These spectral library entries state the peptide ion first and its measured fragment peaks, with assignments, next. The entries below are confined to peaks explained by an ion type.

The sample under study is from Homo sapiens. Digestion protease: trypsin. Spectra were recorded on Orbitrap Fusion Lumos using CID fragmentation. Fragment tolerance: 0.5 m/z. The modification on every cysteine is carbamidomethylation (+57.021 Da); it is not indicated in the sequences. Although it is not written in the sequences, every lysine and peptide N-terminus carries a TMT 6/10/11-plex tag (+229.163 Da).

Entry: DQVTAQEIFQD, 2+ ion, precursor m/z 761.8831
262.12|79 <y2+>
392.09|67 <y3-NH3+>
409.14|305 <y3+>
522.31|99 <y4+>
572.29|142 <b3+>
651.30|140 <y5+>
673.30|66 <b4+>
752.80|211 <parent-H2O++>
779.39|121 <y6+>
850.39|60 <y7+>
872.44|230 <b6+>
951.46|147 <y8+>
1001.53|312 <b7+>
1114.64|999 <b8+>
1261.64|366 <b9+>
Probability: 0.99